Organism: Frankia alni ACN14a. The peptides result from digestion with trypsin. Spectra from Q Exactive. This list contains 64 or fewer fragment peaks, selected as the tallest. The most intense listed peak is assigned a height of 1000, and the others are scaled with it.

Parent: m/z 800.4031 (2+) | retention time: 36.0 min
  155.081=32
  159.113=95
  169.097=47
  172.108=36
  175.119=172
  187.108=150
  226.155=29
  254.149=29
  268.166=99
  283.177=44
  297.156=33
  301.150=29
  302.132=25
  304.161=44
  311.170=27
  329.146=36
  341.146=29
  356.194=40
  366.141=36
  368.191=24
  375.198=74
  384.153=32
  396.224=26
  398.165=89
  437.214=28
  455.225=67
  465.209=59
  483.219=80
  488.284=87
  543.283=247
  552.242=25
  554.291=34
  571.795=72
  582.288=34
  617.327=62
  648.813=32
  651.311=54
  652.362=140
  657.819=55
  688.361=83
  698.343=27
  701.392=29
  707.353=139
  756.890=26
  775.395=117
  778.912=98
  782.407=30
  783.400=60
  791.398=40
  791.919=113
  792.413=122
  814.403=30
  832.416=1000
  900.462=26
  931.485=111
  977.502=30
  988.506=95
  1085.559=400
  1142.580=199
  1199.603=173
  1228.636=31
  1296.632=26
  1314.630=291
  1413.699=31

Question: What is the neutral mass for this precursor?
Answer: It comes to 1598.792 Da, via (m/z − 1.00728) × 2.

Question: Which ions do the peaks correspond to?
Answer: y(1) +R (175.119), y(2) +E (304.161), y(3) +A (375.198), y(4) +L (488.284), y(5) +E (617.327), y(6) +A (688.361), y(7) +S (775.395), y(8) +G (832.416), y(9) +V (931.485), y(10) +G (988.506), y(11) +P (1085.559), y(11)²⁺ (543.283), y(12) +G (1142.580), y(12)²⁺ (571.795), y(13) +G (1199.603), y(14) +N[Deamidated] (1314.630), y(14)²⁺ (657.819), y(15) +V (1413.699), y(15)²⁺ (707.353), b(2) +VS (187.108), y(8)-H2O (814.403), y(14)-H2O²⁺ (648.813), y(15)-H2O²⁺ (698.343), b(2)-H2O (169.097), b(3)-H2O (268.166), b(8)-H2O (651.311), a(2) (159.113), parent-H2O²⁺ (791.398), int. GP (155.081), int. PGV (254.149), int. GVGS (301.150), int. SVN[Deamidated] (302.132), int. GPGV (311.170), int. VN[Deamidated]GG (329.146)

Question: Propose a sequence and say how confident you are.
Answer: VSVN[Deamidated]GGPGVGSAELAER
Match probability: 0.99
Competing matches: none in contention

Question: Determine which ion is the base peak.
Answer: The annotation at m/z 832.416 is y(8), which stands for the last 8 residues (GSAELAER), charge 1+.

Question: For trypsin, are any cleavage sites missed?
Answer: There are none.

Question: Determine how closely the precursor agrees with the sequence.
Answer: Against the calculated m/z of 800.4023, the error is +1.0 ppm.

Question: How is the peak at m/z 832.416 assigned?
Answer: The m/z 832.416 peak is y(8), meaning the last 8 residues (GSAELAER), charge 1+.